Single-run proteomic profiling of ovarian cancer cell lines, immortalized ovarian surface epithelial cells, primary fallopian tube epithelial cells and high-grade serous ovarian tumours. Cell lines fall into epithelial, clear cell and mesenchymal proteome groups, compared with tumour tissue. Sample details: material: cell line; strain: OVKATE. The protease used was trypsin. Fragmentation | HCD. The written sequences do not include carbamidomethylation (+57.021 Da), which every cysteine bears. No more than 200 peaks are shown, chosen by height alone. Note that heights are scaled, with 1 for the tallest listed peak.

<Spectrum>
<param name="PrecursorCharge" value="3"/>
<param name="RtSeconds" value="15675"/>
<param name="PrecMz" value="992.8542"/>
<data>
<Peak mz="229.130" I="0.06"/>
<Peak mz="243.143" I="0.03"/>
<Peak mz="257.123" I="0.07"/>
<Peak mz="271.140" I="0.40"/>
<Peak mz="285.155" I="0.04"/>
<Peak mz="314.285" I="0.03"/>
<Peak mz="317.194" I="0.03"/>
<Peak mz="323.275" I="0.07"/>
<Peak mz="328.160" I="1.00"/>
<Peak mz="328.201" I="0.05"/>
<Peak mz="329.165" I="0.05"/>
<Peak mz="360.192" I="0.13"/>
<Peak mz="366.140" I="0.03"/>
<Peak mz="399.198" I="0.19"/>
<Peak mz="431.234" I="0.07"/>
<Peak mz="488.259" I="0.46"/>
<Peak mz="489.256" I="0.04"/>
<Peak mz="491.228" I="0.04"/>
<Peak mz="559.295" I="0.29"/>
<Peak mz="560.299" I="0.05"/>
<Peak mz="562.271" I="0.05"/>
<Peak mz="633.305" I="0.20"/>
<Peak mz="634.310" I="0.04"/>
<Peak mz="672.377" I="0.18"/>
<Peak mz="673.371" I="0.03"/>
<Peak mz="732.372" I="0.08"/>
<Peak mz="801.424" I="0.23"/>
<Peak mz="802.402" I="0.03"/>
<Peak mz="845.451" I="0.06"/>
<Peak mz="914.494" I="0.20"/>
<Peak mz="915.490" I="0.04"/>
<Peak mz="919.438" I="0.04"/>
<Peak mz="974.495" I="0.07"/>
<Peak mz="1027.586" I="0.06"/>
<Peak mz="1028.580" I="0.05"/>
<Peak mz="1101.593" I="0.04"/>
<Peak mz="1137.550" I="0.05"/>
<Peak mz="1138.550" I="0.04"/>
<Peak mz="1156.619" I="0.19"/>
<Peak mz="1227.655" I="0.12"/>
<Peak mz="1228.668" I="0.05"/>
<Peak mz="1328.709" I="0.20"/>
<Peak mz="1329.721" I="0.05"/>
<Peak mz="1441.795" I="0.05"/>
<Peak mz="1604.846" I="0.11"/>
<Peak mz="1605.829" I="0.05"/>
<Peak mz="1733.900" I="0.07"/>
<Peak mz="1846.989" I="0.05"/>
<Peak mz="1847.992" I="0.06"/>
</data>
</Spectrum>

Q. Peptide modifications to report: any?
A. Yes. Modification entry: carbamylation on the N-terminus.

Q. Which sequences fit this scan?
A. [+43.0058]-VGAGAPVYMAAVLEYLTAEILELAGNAAR (0.99)

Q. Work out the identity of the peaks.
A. b4+ (328.160), y5+ (488.259), b3+ (271.140), y6+ (559.295), y8+ (801.424), y13+ (1328.709), int(PVYMAA) (633.305), y9+ (914.494), b5+ (399.198), y11+ (1156.619), y7+ (672.377), int(PVY) (360.192), y12+ (1227.655), y15+ (1604.846), y4+ (431.234), y16+ (1733.900), int(NAA) (257.123), y10+ (1027.586), y2-NH3+ (229.130), y17+ 13C (1847.992), y17+ (1846.989), int(PVYMA) (562.271), y14+ (1441.795), y6+ 13C (560.299), b4+ 13C (329.165), y12+ 13C (1228.668), y13+ 13C (1329.721), int(PVYM) (491.228), int(PVYMAA) 13C (634.310), y9+ 13C (915.490), y3+ (317.194), a3+ (243.143)

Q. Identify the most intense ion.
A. The signal at m/z 328.160 is annotated b4+: the first 4 residues (VGAG), charge 1+.

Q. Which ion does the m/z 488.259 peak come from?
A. The annotation at m/z 488.259 is y5+, which stands for the last 5 residues (GNAAR), charge 1+.

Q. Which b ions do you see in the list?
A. b3, b4 and b5.